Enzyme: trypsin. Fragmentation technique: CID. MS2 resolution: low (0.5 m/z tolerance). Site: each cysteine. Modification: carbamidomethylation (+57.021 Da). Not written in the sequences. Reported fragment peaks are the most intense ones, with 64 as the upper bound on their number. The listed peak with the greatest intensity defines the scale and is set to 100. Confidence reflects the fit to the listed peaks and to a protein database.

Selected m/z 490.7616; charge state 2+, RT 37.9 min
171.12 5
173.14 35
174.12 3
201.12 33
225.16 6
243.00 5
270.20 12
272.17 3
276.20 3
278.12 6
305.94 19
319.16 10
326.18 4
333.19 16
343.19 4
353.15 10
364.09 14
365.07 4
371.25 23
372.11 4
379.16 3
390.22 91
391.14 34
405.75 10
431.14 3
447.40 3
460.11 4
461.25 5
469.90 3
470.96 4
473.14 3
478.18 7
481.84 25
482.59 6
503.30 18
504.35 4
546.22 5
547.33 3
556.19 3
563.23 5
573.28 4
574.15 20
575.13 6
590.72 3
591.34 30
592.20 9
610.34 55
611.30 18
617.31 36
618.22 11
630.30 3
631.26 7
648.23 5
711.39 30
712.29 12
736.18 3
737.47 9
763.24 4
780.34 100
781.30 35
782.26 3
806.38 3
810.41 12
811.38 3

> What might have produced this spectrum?
SLYNLGGTR
Chance of being right: 0.99

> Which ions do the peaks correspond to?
{"276.20": "y2", "333.19": "y3", "390.22": "y4", "503.30": "y5", "617.31": "y6", "780.34": "y7", "201.12": "b2", "364.09": "b3", "478.18": "b4", "591.34": "b5", "806.38": "b8", "461.25": "b4-NH3", "573.28": "b5-H2O", "630.30": "b6-H2O", "631.26": "b6-NH3", "173.14": "a2", "481.84": "prec-H2O 2+", "365.07": "b3 13C", "391.14": "y4 13C", "504.35": "y5 13C", "592.20": "b5 13C", "618.22": "y6 13C", "781.30": "y7 13C"}

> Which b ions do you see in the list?
b2, b3, b4, b5 and b8.

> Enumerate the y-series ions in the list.
y2, y3, y4, y5, y6 and y7.

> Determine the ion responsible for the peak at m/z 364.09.
The ion b3 gives the peak at m/z 364.09; it corresponds to the first 3 residues (SLY), charge 1+.